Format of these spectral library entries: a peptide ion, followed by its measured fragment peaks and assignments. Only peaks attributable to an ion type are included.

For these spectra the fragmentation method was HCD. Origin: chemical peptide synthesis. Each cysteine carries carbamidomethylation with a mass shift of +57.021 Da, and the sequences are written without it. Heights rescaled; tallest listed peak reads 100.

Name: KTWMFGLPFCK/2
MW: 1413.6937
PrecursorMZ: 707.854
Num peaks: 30
129.102 61 y1-H2O
147.113 10 y1
212.140 6 b2-H2O
230.150 17 b2
288.135 4 internal-TW
307.144 16 y2
416.230 4 b3
419.174 4 internal-TWM
454.213 4 y3
529.260 3 b4-H2O
547.269 14 b4
551.265 69 y4
634.802 5 b10 2+
635.305 5 b10 2+ isotope
643.808 6 y10 2+
664.345 8 y5
676.330 5 b5-H2O
694.339 22 b5
698.850 78 parent-H2O 2+
699.347 100 parent-NH3 2+
721.373 33 y6
751.361 5 b6
846.433 3 b7-H2O
847.425 3 b7-NH3
864.445 50 b7
868.438 32 y7
999.481 20 y8
1108.568 12 b9
1185.552 32 y9
1286.604 44 y10
Estimated confidence: almost certain, 99%

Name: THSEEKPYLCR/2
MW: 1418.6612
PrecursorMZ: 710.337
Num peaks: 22
136.075 5 imm(Y)
175.119 7 y1
211.118 7 a2
239.114 99 b2
308.135 5 b3-H2O
326.145 16 b3
335.152 5 y2
437.180 8 b4-H2O
455.188 15 b4
584.230 30 b5
591.284 46 y9 2+
659.814 29 y10 2+
694.322 4 b6-H2O
701.337 100 parent-H2O 2+
708.350 78 y5
712.325 29 b6
836.445 27 y6
965.490 24 y7
1094.530 25 y8
1163.554 5 y9-H2O
1164.554 5 y9-H2O isotope
1181.562 96 y9
Estimated confidence: almost certain, 99%

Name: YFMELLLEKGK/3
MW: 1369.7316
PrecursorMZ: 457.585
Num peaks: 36
120.081 15 imm(F)
129.102 13 y1-H2O
136.076 65 imm(Y)
147.113 5 y1
199.180 5 internal-LL-CO
204.134 5 y2
215.139 2 internal-EL-CO
227.175 2 internal-LL
233.095 7 internal-ME-CO
243.134 3 internal-EL
251.121 9 internal-FM-CO
261.090 19 internal-ME
279.116 4 internal-FM
283.144 62 a2
287.682 6 y5 2+
311.139 18 b2
332.229 6 y3
344.223 4 y6 2+
374.174 11 internal-MEL
400.765 7 y7 2+
408.158 4 internal-FME
443.262 4 y4-H2O
451.909 15 parent-NH3 3+
461.272 15 y4
465.287 7 y8 2+
521.241 3 internal-FMEL
530.807 100 y9 2+
556.342 2 y5-H2O
571.221 6 b4
574.355 34 y5
604.341 57 y10 2+
656.312 4 a5
684.306 7 b5
687.439 20 y6
800.523 19 y7
929.567 12 y8
Estimated confidence: almost certain, 99%